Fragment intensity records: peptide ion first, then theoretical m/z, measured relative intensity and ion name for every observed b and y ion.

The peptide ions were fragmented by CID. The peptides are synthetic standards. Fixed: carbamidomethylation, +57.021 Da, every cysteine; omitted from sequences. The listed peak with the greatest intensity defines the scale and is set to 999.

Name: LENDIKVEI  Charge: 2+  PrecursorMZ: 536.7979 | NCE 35
243.134 [502] <b2>; 261.145 [32] <y2>; 301.200 [1] <y5++>; 357.177 [130] <b3>; 357.195 [130] <b6++>; 360.213 [52] <y3>;
406.729 [26] <b7++>; 415.735 [33] <y7++>; 471.251 [537] <b8++>; 472.204 [148] <b4>; 480.256 [54] <y8++>; 488.308 [313] <y4>;
585.288 [250] <b5>; 601.392 [198] <y5>; 713.383 [58] <b6>; 716.419 [144] <y6>; 812.451 [267] <b7>; 830.462 [999] <y7>;
941.494 [473] <b8>; 959.504 [73] <y8>

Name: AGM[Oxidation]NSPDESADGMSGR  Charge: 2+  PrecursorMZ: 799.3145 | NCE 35
232.140 [13] <y2>; 276.101 [37] <b3>; 319.172 [106] <y3>; 390.144 [45] <b4>; 450.213 [26] <y4>; 477.176 [198] <b5>;
507.234 [235] <y5>; 512.704 [6] <y10++>; 561.230 [20] <y11++>; 574.229 [18] <b6>; 604.746 [21] <y12++>; 622.261 [183] <y6>;
661.768 [27] <y13++>; 689.256 [49] <b7>; 693.298 [151] <y7>; 735.285 [105] <y14++>; 780.331 [304] <y8>; 818.299 [51] <b8>;
905.331 [41] <b9>; 909.373 [136] <y9>; 976.368 [45] <b10>; 1024.400 [26] <y10>; 1091.395 [176] <b11>; 1121.453 [999] <y11>;
1148.416 [7] <b12>; 1208.485 [194] <y12>; 1279.457 [80] <b13>; 1322.528 [128] <y13>; 1366.489 [33] <b14>; 1423.510 [24] <b15>

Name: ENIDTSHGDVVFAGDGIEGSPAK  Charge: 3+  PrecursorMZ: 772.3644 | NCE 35
218.150 [1] <y2>; 244.093 [9] <b2>; 315.203 [194] <y3>; 357.177 [7] <b3>; 402.235 [147] <y4>; 437.219 [4] <y9++>;
459.256 [258] <y5>; 465.730 [28] <y10++>; 472.204 [15] <b4>; 485.199 [7] <b9++>; 501.249 [67] <y11++>; 534.733 [43] <b10++>;
573.251 [5] <b5>; 574.783 [340] <y12++>; 584.267 [203] <b11++>; 588.299 [412] <y6>; 624.317 [60] <y13++>; 657.802 [308] <b12++>;
660.284 [11] <b6>; 673.851 [12] <y14++>; 693.320 [683] <b13++>; 701.383 [121] <y7>; 721.831 [118] <b14++>; 758.404 [243] <y8>;
779.344 [16] <b15++>; 797.342 [8] <b7>; 807.855 [177] <b16++>; 828.405 [9] <y17++>; 854.364 [5] <b8>; 864.397 [429] <b17++>;
873.431 [215] <y9>; 922.445 [26] <y19++>; 930.453 [977] <y10>; 969.391 [18] <b9>; 979.958 [42] <y20++>; 1001.490 [999] <y11>;
1049.472 [11] <b21++>; 1068.459 [112] <b10>; 1148.558 [236] <y12>; 1167.528 [253] <b11>; 1247.627 [16] <y13>; 1314.596 [45] <b12>;
1385.633 [23] <b13>; 1442.655 [7] <b14>; 1557.682 [2] <b15>; 1614.703 [1] <b16>; 1655.802 [1] <y17>

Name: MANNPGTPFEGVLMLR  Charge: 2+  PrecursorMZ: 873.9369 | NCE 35
288.203 [8] <y2>; 419.243 [46] <y3>; 431.171 [122] <b4>; 528.224 [10] <b5>; 532.328 [114] <y4>; 585.245 [20] <b6>;
610.329 [17] <y11++>; 631.396 [10] <y5>; 658.855 [140] <y12++>; 686.293 [127] <b7>; 688.417 [98] <y6>; 715.877 [100] <y13++>;
772.898 [94] <y14++>; 808.417 [69] <y15++>; 817.460 [86] <y7>; 930.414 [22] <b9>; 1059.456 [18] <b10>; 1061.581 [999] <y9>;
1162.629 [90] <y10>; 1215.546 [52] <b12>; 1219.650 [65] <y11>; 1316.703 [592] <y12>; 1328.630 [37] <b13>; 1430.746 [19] <y13>;
1459.671 [15] <b14>; 1544.789 [6] <y14>; 1572.755 [12] <b15>

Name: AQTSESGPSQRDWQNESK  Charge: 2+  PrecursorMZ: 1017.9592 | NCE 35
301.151 [16] <b3>; 363.187 [19] <y3>; 388.183 [7] <b4>; 477.230 [161] <y4>; 517.225 [25] <b5>; 604.257 [6] <b6>;
605.289 [78] <y5>; 639.297 [18] <y10++>; 715.818 [28] <b13++>; 716.334 [122] <y12++>; 759.850 [301] <y13++>; 779.848 [44] <b14++>;
791.368 [843] <y6>; 824.372 [73] <y14++>; 836.869 [7] <b15++>; 845.364 [60] <b9>; 867.888 [247] <y15++>; 906.395 [90] <y7>;
918.411 [392] <y16++>; 944.906 [129] <b17++>; 973.422 [173] <b10>; 982.441 [150] <y17++>; 1062.496 [147] <y8>; 1129.523 [129] <b11>;
1190.555 [45] <y9>; 1244.550 [999] <b12>; 1277.587 [14] <y10>; 1374.640 [172] <y11>; 1430.630 [176] <b13>; 1431.661 [311] <y12>;
1518.693 [81] <y13>; 1558.688 [271] <b14>; 1647.736 [8] <y14>; 1672.731 [96] <b15>; 1734.768 [6] <y15>; 1801.774 [258] <b16>;
1835.815 [29] <y16>

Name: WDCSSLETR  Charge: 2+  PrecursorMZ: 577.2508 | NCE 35
175.119 [38] <y1>; 276.167 [508] <y2>; 302.114 [521] <b2>; 303.166 [39] <y5++>; 405.209 [466] <y3>; 426.698 [166] <y7++>;
462.144 [247] <b3>; 484.211 [53] <y8++>; 518.293 [547] <y4>; 549.176 [253] <b4>; 605.325 [411] <y5>; 636.208 [94] <b5>;
692.357 [528] <y6>; 749.292 [110] <b6>; 852.388 [999] <y7>; 878.335 [143] <b7>; 967.415 [319] <y8>; 979.383 [36] <b8>

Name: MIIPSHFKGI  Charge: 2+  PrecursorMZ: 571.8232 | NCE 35
189.123 [5] <y2>; 245.132 [300] <b2>; 301.176 [9] <y5++>; 317.218 [19] <y3>; 340.183 [6] <b6++>; 358.216 [125] <b3>;
393.219 [108] <y7++>; 449.761 [387] <y8++>; 455.269 [17] <b4>; 464.287 [39] <y4>; 477.765 [30] <b8++>; 506.276 [85] <b9++>;
506.303 [85] <y9++>; 542.301 [14] <b5>; 601.346 [20] <y5>; 679.360 [22] <b6>; 688.378 [25] <y6>; 785.430 [999] <y7>;
826.428 [25] <b7>; 898.515 [172] <y8>; 954.523 [28] <b8>; 1011.544 [19] <b9>; 1011.599 [19] <y9>

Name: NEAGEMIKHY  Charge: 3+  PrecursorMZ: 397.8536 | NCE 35
160.074 [1] <y2++>; 182.081 [32] <y1>; 224.121 [13] <y3++>; 244.093 [106] <b2>; 280.663 [17] <y4++>; 315.130 [17] <b3>;
319.140 [4] <y2>; 346.183 [28] <y5++>; 410.705 [9] <y6++>; 437.210 [1] <b8++>; 439.215 [337] <y7++>; 447.235 [4] <y3>;
474.734 [999] <y8++>; 501.194 [5] <b5>; 505.740 [21] <b9++>; 539.255 [60] <y9++>; 560.319 [3] <y4>; 632.234 [1] <b6>;
691.360 [2] <y5>; 745.319 [1] <b7>; 820.402 [1] <y6>; 873.413 [1] <b8>; 877.424 [1] <y7>

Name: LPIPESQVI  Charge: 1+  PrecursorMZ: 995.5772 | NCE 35
324.228 [18] <b3>; 359.229 [4] <y3>; 421.281 [6] <b4>; 446.261 [18] <y4>; 550.324 [52] <b5>; 575.304 [1] <y5>;
637.356 [57] <b6>; 672.356 [999] <y6>; 765.414 [163] <b7>; 785.440 [102] <y7>; 864.483 [575] <b8>; 882.493 [86] <y8>

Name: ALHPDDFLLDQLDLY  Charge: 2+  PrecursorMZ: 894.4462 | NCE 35
295.165 [46] <y2>; 322.187 [20] <b3>; 410.192 [27] <y3>; 455.227 [20] <b8++>; 511.769 [10] <b9++>; 523.276 [37] <y4>;
534.267 [11] <b5>; 569.282 [33] <b10++>; 633.312 [133] <b11++>; 649.294 [37] <b6>; 651.335 [60] <y5>; 689.854 [123] <b12++>;
747.367 [999] <b13++>; 766.362 [104] <y6>; 796.362 [129] <b7>; 802.386 [5] <y13++>; 803.909 [992] <b14++>; 858.928 [1] <y14++>;
879.446 [65] <y7>; 909.446 [198] <b8>; 992.530 [31] <y8>; 1022.531 [517] <b9>; 1137.557 [199] <b10>; 1139.598 [33] <y9>;
1254.625 [2] <y10>; 1265.616 [169] <b11>; 1369.652 [3] <y11>; 1378.700 [202] <b12>; 1466.705 [15] <y12>; 1493.727 [178] <b13>;
1606.811 [3] <b14>

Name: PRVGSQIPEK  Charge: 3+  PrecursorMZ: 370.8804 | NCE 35
127.584 [3] <b2++>; 138.581 [1] <y2++>; 147.113 [5] <y1>; 187.108 [2] <y3++>; 205.629 [1] <b4++>; 249.145 [30] <b5++>;
313.174 [19] <b6++>; 351.195 [9] <y6++>; 353.230 [58] <b3>; 369.716 [1] <b7++>; 373.208 [999] <y3>; 410.251 [110] <b4>;
418.243 [42] <b8++>; 429.240 [31] <y8++>; 482.764 [107] <b9++>; 486.292 [453] <y4>; 497.283 [111] <b5>; 507.291 [38] <y9++>;
614.351 [37] <y5>; 625.342 [998] <b6>; 701.383 [10] <y6>; 738.426 [124] <b7>; 758.404 [7] <y7>; 835.478 [1] <b8>;
857.473 [1] <y8>

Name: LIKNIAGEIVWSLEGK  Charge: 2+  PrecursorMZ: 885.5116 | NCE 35
333.177 [27] <y3>; 355.270 [16] <b3>; 420.253 [1] <b8++>; 446.261 [32] <y4>; 466.266 [4] <y8++>; 469.313 [93] <b4>;
476.795 [3] <b9++>; 526.329 [5] <b10++>; 530.787 [7] <y9++>; 533.293 [164] <y5>; 559.298 [3] <y10++>; 582.397 [174] <b5>;
619.369 [4] <b11++>; 651.359 [3] <y12++>; 653.434 [162] <b6>; 662.885 [7] <b12++>; 708.380 [9] <y13++>; 710.456 [46] <b7>;
719.372 [342] <y6>; 719.427 [342] <b13++>; 772.428 [999] <y14++>; 783.948 [11] <b14++>; 812.459 [21] <b15++>; 818.441 [224] <y7>;
828.970 [110] <y15++>; 839.499 [103] <b8>; 931.525 [170] <y8>; 952.583 [106] <b9>; 1051.651 [191] <b10>; 1060.567 [93] <y9>;
1117.589 [601] <y10>; 1188.626 [899] <y11>; 1237.730 [145] <b11>; 1301.710 [227] <y12>; 1324.762 [43] <b12>; 1415.753 [404] <y13>;
1437.846 [49] <b13>; 1543.848 [43] <y14>; 1566.889 [90] <b14>; 1623.911 [16] <b15>; 1656.932 [1] <y15>

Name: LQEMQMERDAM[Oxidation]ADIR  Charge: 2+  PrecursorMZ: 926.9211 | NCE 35
288.203 [649] <y2>; 371.193 [20] <b3>; 403.230 [7] <y3>; 404.187 [1] <y7++>; 474.267 [19] <y4>; 482.237 [5] <y8++>;
502.233 [14] <b4>; 523.742 [6] <b8++>; 546.759 [2] <y9++>; 581.255 [11] <b9++>; 612.279 [25] <y10++>; 621.302 [13] <y5>;
630.292 [17] <b5>; 676.308 [31] <y11++>; 692.340 [185] <y6>; 725.810 [20] <b12++>; 741.829 [126] <y12++>; 761.332 [8] <b6>;
783.323 [26] <b13++>; 806.350 [23] <y13++>; 807.367 [36] <y7>; 839.865 [20] <b14++>; 870.379 [27] <y14++>; 890.375 [42] <b7>;
963.468 [35] <y8>; 1046.476 [27] <b8>; 1092.510 [3] <y9>; 1161.503 [361] <b9>; 1223.551 [9] <y10>; 1232.540 [30] <b10>;
1351.609 [2] <y11>; 1379.575 [16] <b11>; 1450.612 [27] <b12>; 1565.639 [999] <b13>; 1611.692 [1] <y13>; 1678.723 [53] <b14>